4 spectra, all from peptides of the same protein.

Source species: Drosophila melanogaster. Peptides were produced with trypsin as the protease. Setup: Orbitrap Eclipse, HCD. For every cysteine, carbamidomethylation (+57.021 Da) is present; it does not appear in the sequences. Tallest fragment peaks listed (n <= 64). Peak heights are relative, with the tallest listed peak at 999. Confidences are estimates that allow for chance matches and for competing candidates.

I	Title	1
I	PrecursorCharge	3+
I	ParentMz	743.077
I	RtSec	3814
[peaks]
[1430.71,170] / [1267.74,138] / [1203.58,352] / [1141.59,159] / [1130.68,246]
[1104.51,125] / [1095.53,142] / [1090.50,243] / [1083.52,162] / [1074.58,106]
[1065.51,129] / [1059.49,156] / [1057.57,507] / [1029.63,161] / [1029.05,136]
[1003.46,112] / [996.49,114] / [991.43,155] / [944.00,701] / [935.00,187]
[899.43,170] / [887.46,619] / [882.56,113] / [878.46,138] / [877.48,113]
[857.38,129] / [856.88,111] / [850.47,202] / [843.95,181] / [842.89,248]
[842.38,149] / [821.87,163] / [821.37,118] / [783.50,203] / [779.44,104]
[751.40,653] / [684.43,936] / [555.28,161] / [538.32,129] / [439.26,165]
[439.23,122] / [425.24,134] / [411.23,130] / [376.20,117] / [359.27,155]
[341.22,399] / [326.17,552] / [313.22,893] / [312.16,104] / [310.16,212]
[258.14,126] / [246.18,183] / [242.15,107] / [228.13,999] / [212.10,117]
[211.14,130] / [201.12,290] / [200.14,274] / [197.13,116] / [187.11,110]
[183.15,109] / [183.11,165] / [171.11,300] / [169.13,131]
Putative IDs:
  IGGILSCGTTHTFVVPLDLVK | 99%
Marked peaks:
- 169.13: internal VP-CO
- 171.11: b2+
- 183.11: internal LS-H2O
- 183.15: internal PL-CO
- 197.13: internal VP
- 200.14: a3+
- 201.12: internal LS
- 211.14: internal PL
- 228.13: b3+
- 246.18: y2+
- 313.22: a4+
- 326.17: internal PLD
- 341.22: b4+
- 359.27: y3+
- 425.24: internal VPLD
- 439.26: internal PLDL
- 538.32: internal PLDLV
- 684.43: y6+
- 783.50: y7+
- 843.95: y15++
- 877.48: b17++
- 878.46: y16-H2O++
- 882.56: y8+
- 887.46: y16++
- 944.00: y17++
- 1029.05: y19++
- 1029.63: y9+
- 1057.57: y20++
- 1130.68: y10+
- 1267.74: y11+

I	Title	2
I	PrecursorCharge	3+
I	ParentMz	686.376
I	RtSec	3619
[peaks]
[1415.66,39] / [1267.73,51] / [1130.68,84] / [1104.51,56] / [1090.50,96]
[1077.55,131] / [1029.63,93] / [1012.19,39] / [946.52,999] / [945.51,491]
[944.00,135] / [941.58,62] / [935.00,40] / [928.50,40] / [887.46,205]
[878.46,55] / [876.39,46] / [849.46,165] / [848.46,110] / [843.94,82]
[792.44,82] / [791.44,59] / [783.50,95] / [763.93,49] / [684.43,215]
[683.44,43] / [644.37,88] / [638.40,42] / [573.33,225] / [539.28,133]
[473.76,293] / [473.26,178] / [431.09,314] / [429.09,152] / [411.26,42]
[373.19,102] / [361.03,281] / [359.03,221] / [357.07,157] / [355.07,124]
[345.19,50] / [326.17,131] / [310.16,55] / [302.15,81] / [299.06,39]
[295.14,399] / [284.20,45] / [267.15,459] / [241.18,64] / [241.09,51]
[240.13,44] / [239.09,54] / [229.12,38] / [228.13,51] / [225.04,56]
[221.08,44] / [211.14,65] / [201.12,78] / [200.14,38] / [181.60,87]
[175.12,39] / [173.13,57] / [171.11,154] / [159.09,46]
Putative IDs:
  GILSCGTTHTFVVPLDLVK | 99%
Marked peaks:
- 171.11: b2+
- 284.20: b3+
- 684.43: y6+
- 763.93: y14++
- 783.50: y7+
- 843.94: y15++
- 878.46: y16-H2O++
- 887.46: y16++
- 935.00: y17-H2O++
- 944.00: y17++
- 1029.63: y9+
- 1130.68: y10+
- 1267.73: y11+

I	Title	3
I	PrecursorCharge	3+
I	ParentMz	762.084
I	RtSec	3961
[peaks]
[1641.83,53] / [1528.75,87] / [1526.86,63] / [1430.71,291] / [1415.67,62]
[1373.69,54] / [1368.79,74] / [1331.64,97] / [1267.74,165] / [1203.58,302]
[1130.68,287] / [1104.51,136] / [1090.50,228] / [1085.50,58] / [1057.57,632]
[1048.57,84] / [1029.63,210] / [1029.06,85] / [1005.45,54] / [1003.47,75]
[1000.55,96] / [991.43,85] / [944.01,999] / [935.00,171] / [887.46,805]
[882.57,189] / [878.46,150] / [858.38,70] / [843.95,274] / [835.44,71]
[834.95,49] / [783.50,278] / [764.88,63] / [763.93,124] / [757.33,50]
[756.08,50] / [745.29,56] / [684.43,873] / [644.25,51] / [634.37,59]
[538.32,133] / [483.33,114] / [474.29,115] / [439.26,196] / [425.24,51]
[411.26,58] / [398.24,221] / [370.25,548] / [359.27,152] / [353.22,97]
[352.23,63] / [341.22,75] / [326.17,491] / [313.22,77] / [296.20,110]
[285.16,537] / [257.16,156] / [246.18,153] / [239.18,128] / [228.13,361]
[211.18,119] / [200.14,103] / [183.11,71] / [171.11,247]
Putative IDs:
  GIGGILSCGTTHTFVVPLDLVK | 99%
Marked peaks:
- 171.11: b2+
- 200.14: a3+
- 228.13: b3+
- 246.18: y2+
- 257.16: a4+
- 285.16: b4+
- 296.20: internal VVP
- 326.17: internal PLD
- 341.22: internal IGGI
- 359.27: y3+
- 370.25: a5+
- 398.24: b5+
- 425.24: internal VPLD
- 439.26: internal PLDL
- 474.29: y4+
- 538.32: internal PLDLV
- 634.37: y11++
- 684.43: y6+
- 756.08: prec-H2O+++
- 763.93: y14++
- 783.50: y7+
- 834.95: y15-H2O++
- 835.44: y15-NH3++
- 843.95: y15++
- 878.46: y16-H2O++
- 882.57: y8+
- 887.46: y16++
- 935.00: y17-H2O++
- 944.01: y17++
- 1000.55: y18++
- 1029.06: y19++
- 1029.63: y9+
- 1048.57: y20-H2O++
- 1057.57: y20++
- 1130.68: y10+
- 1267.74: y11+
- 1368.79: y12+
- 1526.86: y14+

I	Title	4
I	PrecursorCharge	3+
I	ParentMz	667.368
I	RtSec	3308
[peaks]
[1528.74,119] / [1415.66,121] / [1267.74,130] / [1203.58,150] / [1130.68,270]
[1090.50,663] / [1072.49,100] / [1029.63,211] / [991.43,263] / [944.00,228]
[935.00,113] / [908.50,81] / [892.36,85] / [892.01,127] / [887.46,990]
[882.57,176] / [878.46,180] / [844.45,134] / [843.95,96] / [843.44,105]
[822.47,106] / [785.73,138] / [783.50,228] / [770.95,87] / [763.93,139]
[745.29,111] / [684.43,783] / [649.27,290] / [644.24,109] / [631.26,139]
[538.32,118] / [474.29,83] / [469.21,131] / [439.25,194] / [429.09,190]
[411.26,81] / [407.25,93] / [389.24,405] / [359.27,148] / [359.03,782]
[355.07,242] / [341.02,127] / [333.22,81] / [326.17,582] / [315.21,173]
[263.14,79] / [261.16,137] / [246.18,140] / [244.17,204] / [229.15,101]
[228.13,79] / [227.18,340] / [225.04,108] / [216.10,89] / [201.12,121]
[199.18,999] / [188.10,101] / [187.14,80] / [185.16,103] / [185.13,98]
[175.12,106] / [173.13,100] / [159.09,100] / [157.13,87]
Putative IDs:
  ILSCGTTHTFVVPLDLVK | 99%
Marked peaks:
- 173.13: internal LS-CO
- 199.18: a2+
- 201.12: internal LS
- 227.18: b2+
- 229.15: y2-NH3+
- 246.18: y2+
- 326.17: internal PLD
- 359.27: y3+
- 439.25: internal PLDL
- 474.29: y4+
- 538.32: internal PLDLV
- 684.43: y6+
- 763.93: y14++
- 783.50: y7+
- 843.95: y15++
- 844.45: y15++ iso1
- 878.46: y16-H2O++
- 882.57: y8+
- 887.46: y16++
- 935.00: y17-H2O++
- 944.00: y17++
- 1029.63: y9+
- 1130.68: y10+
- 1267.74: y11+

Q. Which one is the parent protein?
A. Phosphate carrier protein, mitochondrial (Mpcp2, Q9XZE4).

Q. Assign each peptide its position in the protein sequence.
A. GIGGILSCGTTHTFVVPLDLVK (66-87), IGGILSCGTTHTFVVPLDLVK (67-87), GILSCGTTHTFVVPLDLVK (69-87), ILSCGTTHTFVVPLDLVK (70-87).

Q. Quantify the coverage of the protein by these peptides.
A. 22 of the 356 residues, or 6%.